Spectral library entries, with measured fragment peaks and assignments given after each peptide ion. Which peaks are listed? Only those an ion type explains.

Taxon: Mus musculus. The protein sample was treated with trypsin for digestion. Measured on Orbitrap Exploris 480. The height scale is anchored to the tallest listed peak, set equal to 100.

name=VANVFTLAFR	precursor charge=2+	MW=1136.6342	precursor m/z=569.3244
754.420 → 100 y6
967.531 → 37 y8
607.353 → 37 y5
285.154 → 33 b3
171.112 → 25 b2
853.487 → 23 y7
143.117 → 21 a2
186.122 → 20 NV-CO internal
1038.568 → 19 y9
506.305 → 11 y4
175.118 → 9 y1
120.080 → 9 Imm-F
186.087 → 8 AN internal
393.221 → 8 y3
356.228 → 7 a4
214.117 → 6 NV internal
305.158 → 5 y2-NH3
1021.542 → 5 y9-NH3
950.508 → 5 y8-NH3
322.185 → 4 y2
736.412 → 4 y6-H2O
376.195 → 3 y3-NH3
219.147 → 3 VF-CO internal
737.401 → 2 y6-NH3
384.223 → 2 b4
158.091 → 2 y1-NH3
247.142 → 2 VF internal
361.185 → 2 NVF internal
257.158 → 2 a3
433.240 → 2 FTLA internal
489.276 → 1 y4-NH3
249.121 → 1 FT internal
589.340 → 1 y5-H2O
590.330 → 1 y5-NH3
219.111 → 1 AF internal
267.144 → 1 b3-H2O
Match confidence: 0.99

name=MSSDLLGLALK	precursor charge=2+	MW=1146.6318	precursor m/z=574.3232
1016.589 → 100 y10
501.338 → 88 y5
191.084 → 86 a2
929.564 → 70 y9
614.420 → 67 y6
147.112 → 64 y1
331.234 → 48 y3
727.502 → 41 y7
242.149 → 40 GLA internal
219.079 → 40 b2
260.195 → 39 y2
129.102 → 39 y1-H2O
842.526 → 38 y8
130.085 → 34 y1-NH3
290.097 → 22 SSD internal
288.101 → 20 b3-H2O
355.232 → 19 LGLA internal
444.318 → 18 y4
316.151 → 17 SDL internal
403.180 → 14 SSDL internal
201.067 → 14 b2-H2O
Match confidence: 0.99

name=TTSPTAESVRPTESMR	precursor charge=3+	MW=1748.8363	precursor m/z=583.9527
1460.707 → 100 y13
1547.739 → 91 y14
1363.655 → 47 y12
1262.608 → 27 y11
1529.730 → 22 y14-H2O
185.091 → 21 b2-H2O
1191.573 → 16 y10
1062.530 → 14 y9
175.118 → 13 y1
203.101 → 9 b2
175.105 → 9 a2
720.335 → 9 y6
1443.682 → 8 y13-NH3
1648.788 → 8 y15
272.122 → 8 b3-H2O
859.408 → 5 y7-NH3
393.187 → 4 y3
673.330 → 4 y12-H2O^2
Match confidence: 0.99

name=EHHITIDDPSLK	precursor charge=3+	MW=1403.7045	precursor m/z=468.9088
444.279 → 100 y4
600.286 → 50 b5-H2O
386.155 → 48 b3-H2O
110.071 → 46 Imm-H
404.165 → 41 b3
129.102 → 39 y1-H2O
674.332 → 35 y6
173.127 → 33 SL-CO internal
147.112 → 27 y1
130.086 → 19 y1-NH3
787.412 → 18 y7
618.296 → 18 b5
517.247 → 17 b4
187.143 → 16 IT-CO internal
499.237 → 16 b4-H2O
260.195 → 15 y2
559.304 → 12 y5
185.091 → 11 PS internal
347.227 → 11 y3
426.272 → 10 y4-H2O
280.164 → 10 PSL-H2O internal
201.123 → 9 SL internal
167.080 → 9 PS-H2O internal
267.108 → 9 b2
251.149 → 7 HI internal
888.467 → 7 y8
352.197 → 6 HIT internal
249.097 → 6 b2-H2O
222.644 → 6 y4^2
215.138 → 6 IT internal
223.153 → 5 HI-CO internal
157.096 → 4 PS-CO internal
344.143 → 4 IDD internal
298.175 → 4 PSL internal
489.255 → 4 a4
229.118 → 4 ID internal
943.429 → 4 b8-H2O
Match confidence: 0.99